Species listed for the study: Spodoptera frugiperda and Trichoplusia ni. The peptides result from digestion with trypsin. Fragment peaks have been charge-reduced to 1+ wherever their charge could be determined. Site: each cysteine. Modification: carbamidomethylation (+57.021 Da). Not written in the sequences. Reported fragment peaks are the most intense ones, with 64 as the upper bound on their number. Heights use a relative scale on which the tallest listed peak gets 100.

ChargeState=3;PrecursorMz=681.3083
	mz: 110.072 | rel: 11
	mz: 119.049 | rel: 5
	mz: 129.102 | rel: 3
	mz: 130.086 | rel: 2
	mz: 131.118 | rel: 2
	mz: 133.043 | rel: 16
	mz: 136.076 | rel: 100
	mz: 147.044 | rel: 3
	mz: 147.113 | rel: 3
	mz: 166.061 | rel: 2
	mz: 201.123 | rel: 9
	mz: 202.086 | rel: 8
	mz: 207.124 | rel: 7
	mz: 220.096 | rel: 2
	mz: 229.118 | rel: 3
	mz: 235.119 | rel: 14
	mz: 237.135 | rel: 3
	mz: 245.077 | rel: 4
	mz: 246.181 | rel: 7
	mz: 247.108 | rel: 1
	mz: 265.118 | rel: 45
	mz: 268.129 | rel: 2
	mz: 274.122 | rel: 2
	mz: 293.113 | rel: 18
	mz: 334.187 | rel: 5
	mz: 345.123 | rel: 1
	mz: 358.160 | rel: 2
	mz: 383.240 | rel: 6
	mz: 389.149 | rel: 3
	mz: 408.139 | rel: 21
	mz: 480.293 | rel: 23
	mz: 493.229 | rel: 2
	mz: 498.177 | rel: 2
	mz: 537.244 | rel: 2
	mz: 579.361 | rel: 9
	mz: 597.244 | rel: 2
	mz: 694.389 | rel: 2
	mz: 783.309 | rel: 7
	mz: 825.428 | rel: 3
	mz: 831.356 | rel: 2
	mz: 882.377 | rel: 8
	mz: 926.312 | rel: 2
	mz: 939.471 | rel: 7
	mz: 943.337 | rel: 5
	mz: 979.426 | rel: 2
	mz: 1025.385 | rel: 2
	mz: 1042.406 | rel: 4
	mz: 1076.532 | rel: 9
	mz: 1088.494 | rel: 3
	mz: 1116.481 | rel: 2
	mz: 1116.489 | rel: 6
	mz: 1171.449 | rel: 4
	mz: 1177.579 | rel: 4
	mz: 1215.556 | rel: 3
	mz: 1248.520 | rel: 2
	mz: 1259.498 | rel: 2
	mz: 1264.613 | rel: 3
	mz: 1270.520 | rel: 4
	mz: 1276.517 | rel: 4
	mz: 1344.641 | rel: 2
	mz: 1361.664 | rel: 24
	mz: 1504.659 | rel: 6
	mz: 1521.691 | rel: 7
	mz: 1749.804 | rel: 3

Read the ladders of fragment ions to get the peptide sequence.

The precursor appears at m/z 681.3083 with charge 3+; its neutral mass is 2040.903 Da.

y series, C-terminal end first, starting from the mass of water plus a proton (19.018):
y1 147.113: +128.095 = K
y2 246.181: +99.068 = V
y3 383.240: +137.059 = H
y4 480.293: +97.053 = P
y5 579.361: +99.068 = V
y6 694.389: +115.028 = D
y7 825.428: +131.039 = M
y8 939.471: +114.043 = N
y9 1076.532: +137.061 = H
y10 1177.579: +101.047 = T
y11 1264.613: +87.034 = S
y12 1361.664: +97.051 = P
y13 1521.691: +160.027 = C(+57.02)
y15 1749.804: +228.113 = a mass that would fit D + L/I, or E + V, or M + P
Final y -> MH+: 292.11 = a mass that would fit E + Y

Series: b; read from: N-terminus; start: a proton (1.007):
b2 293.113: +292.106 = a mass that would fit E + Y
b3 408.139: +115.026 = D

The complement of y 1521.691 lies 113.09 from b 408.139: L/I

That gives <292.106>DLCPSTHNMDVPHVK; these steps do not settle the rest. L = Leu or Ile.

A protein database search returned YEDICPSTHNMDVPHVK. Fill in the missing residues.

Gap 292.106 -> YE (292.106)
The peptide's calculated mass is 2040.903 Da.

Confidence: very strong
Ion assignments: 136.076: immonium Y, 265.118: a2, 1361.664: y12, 480.293: y4, 408.139: b3, 293.113: b2, 133.043: immonium C(cam), 235.119: int. PH, 110.072: immonium H, 201.123: int. DI-28, 1076.532: y9, 579.361: y5, 1521.691: y13, 207.124: int. PH-28, 939.471: y8, 246.181: y2, 1504.659: y13-17, 383.240: y3, 334.187: int. VPH, 1177.579: y10, 245.077: int. ED, 147.113: y1, 1749.804: y15, 237.135: int. HV, 825.428: y7, 1264.613: y11, 229.118: int. DI, 129.102: y1-18, 389.149: int. DIC, 1344.641: y12-17, 274.122: int. IC, 537.244: int. PSTHN, 498.177: int. HNMD, 130.086: y1-17, 358.160: int. EDI, 694.389: y6, 345.123: int. CPS